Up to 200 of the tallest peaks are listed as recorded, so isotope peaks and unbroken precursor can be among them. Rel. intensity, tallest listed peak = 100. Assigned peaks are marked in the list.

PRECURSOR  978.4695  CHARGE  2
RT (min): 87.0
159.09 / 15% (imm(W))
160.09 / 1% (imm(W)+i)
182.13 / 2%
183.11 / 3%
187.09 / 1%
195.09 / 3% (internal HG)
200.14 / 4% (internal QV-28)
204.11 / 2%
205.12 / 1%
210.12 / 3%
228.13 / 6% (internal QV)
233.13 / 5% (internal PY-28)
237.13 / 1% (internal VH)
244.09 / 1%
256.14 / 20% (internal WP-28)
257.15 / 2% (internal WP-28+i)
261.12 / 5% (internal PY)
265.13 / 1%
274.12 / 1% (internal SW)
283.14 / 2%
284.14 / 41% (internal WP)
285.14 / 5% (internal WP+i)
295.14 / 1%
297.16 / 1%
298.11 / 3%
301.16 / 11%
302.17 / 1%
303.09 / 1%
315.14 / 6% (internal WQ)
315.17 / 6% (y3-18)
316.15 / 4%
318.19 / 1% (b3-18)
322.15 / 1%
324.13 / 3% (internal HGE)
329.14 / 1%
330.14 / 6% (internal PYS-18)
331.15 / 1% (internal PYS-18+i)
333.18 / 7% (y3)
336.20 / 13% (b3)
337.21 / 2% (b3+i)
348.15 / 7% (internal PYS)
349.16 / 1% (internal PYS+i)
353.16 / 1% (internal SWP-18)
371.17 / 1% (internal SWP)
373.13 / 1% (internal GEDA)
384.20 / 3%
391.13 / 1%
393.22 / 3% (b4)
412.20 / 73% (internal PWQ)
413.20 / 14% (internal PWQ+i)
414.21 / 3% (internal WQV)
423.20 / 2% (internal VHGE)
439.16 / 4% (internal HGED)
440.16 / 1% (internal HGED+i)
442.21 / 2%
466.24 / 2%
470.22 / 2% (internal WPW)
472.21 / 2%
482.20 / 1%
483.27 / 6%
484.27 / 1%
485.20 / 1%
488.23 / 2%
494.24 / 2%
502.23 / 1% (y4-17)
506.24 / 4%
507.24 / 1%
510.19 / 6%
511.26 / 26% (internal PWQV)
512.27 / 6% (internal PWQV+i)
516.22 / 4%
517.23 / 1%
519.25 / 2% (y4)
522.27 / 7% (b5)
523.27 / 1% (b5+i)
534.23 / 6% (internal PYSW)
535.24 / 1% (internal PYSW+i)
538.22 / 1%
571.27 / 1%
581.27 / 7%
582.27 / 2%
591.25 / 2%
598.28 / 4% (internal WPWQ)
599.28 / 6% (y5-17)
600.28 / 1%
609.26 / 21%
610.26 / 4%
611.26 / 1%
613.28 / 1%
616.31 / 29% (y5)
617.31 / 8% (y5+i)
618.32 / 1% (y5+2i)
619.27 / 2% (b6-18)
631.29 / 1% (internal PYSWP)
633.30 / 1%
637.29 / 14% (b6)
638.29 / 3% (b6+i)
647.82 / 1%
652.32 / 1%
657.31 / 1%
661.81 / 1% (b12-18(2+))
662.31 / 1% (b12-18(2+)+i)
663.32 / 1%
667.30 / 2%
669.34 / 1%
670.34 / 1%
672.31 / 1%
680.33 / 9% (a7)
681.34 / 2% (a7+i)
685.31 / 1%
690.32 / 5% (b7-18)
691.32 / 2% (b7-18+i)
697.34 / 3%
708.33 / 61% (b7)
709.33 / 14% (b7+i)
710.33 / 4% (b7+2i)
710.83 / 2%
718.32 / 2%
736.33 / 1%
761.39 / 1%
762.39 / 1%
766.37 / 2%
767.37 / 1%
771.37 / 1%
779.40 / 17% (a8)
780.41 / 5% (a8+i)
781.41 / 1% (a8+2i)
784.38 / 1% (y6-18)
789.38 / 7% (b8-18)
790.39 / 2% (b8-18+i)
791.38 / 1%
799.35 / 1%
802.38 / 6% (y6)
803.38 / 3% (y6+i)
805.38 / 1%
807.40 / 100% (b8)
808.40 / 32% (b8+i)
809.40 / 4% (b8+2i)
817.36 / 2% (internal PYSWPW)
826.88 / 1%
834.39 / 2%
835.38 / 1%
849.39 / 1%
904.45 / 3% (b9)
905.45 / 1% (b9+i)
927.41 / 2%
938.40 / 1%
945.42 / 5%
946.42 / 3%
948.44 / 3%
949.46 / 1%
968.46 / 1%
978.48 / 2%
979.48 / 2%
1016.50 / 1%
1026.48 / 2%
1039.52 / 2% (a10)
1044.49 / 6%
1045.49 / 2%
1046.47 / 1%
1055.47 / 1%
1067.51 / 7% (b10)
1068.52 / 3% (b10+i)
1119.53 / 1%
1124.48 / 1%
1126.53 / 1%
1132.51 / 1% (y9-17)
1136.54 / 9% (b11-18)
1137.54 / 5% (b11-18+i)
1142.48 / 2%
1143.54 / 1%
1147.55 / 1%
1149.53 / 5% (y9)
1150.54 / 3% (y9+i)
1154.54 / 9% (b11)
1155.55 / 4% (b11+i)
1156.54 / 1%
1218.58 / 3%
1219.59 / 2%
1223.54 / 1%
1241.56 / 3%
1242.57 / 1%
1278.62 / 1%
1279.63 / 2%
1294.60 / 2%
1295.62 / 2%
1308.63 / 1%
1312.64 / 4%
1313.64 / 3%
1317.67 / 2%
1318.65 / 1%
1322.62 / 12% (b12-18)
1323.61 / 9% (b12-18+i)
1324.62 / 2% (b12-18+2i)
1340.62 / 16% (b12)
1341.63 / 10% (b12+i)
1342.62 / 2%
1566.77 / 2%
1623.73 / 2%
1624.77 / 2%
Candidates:
1. VVHGEDAVPYSWPWQVS: 0.99
Modifications: none
Formula: C92H126N22O26
Calculated monoisotopic mass: 1954.9214 Da
Explained intensity: 78%
Cleavages seen: 12 of 16
Measured neutral mass: 1954.924 Da

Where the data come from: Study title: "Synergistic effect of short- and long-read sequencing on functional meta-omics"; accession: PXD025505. The sample: organism: human gut metagenome; material: feces; clinical group: healthy; extract: protein fraction from sequential DNA/RNA/protein extraction, in-gel tryptic digest. The proteins were cleaved with trypsin. Acquisition instrument: Q Exactive HF.